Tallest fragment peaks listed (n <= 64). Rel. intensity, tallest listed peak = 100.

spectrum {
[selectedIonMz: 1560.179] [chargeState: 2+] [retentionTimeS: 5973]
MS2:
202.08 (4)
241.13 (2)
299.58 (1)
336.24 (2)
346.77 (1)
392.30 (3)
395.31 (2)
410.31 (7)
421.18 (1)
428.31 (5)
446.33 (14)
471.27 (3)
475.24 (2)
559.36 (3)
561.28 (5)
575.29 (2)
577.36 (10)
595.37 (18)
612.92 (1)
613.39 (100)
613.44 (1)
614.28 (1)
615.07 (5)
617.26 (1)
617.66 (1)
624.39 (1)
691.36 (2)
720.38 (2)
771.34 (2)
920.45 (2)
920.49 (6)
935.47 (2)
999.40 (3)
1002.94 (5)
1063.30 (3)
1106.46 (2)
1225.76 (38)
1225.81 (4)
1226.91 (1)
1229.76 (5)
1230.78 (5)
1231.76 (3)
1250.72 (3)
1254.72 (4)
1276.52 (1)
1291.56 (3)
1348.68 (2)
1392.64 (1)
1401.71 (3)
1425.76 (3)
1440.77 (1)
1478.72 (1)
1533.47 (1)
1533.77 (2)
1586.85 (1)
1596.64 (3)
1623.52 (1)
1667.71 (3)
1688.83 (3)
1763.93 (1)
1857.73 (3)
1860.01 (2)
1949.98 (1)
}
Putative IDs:
1. SVWFSLLSSEESGLGTYNYDYDMNWR, probability 0.60
Assigned peaks: b8 at 920.49, y22-H2O(2+) at 1291.56, y7 at 999.40, y3 at 475.24, b6 at 720.38, y9 at 1276.52

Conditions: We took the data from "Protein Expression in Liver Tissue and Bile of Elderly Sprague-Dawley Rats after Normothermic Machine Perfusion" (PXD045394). Source species: Rattus norvegicus. Sample details: strain: Sprague-Dawley; material: liver tissue. enzyme=trypsin. Spectra from impact II.